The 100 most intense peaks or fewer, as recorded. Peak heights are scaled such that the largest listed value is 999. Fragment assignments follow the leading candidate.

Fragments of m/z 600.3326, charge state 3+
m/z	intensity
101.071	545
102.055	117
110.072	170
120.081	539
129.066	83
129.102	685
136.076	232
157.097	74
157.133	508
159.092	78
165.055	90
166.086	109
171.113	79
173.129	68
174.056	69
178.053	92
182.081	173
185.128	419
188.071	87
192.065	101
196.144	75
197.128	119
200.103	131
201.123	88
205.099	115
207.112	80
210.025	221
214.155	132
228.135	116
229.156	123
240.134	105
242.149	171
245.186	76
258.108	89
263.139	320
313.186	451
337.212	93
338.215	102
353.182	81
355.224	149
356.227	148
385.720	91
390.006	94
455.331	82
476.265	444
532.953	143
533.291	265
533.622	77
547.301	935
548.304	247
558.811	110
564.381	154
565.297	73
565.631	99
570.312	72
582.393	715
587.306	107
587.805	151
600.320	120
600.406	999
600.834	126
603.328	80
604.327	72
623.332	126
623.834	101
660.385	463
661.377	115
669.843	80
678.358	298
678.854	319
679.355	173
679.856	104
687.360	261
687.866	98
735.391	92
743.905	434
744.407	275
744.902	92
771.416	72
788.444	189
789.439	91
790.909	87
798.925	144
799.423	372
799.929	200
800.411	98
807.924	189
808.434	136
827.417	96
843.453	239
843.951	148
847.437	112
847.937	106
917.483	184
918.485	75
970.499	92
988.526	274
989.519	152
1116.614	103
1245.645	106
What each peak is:
263.139,y2
476.265,y4
547.301,y5
660.385,y6
788.444,y7
917.483,y8
988.526,y9
1116.614,y10
558.811,y10++
1245.645,y11
623.332,y11++
687.360,y12++
743.905,y13++
807.924,y14++
843.453,y15++
185.128,b2
313.186,b3
570.312,b10++
771.416,y7-NH3
970.499,y9-H2O
678.358,y12-H2O++
678.854,y12-NH3++
735.391,y13-NH3++
798.925,y14-H2O++
799.423,y14-NH3++
157.133,a2
129.066,internal-AG
200.103,internal-AQ
214.155,internal-QL-CO
242.149,internal-QL
258.108,internal-QE
101.071,imm. Q
102.055,imm. E
548.304,y5 isotope
623.834,y11++ isotope
679.355,y12-NH3++ isotope
679.856,y12-NH3++ 2nd isotope
687.866,y12++ isotope
744.407,y13++ isotope
744.902,y13++ 2nd isotope
799.929,y14-NH3++ isotope
843.951,y15++ isotope
918.485,y8 isotope
Suggested sequence: LAQLQEKAEQIAGRML (0.99)
Precursor mass error: -0.6 ppm
Matched intensity: 53%
Protein: Phytanoyl-CoA hydroxylase-interacting protein (PHYHIP, Q92561)
Specificity: one end was not made by the enzyme

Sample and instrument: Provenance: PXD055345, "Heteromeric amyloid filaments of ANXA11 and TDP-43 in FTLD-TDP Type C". The sample under study is from Homo sapiens. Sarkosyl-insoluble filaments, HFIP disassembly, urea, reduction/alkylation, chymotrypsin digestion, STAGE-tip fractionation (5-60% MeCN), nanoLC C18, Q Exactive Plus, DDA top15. Peptides were generated by digestion with chymotrypsin. Spectra from Q Exactive Plus, fragmentation method HCD.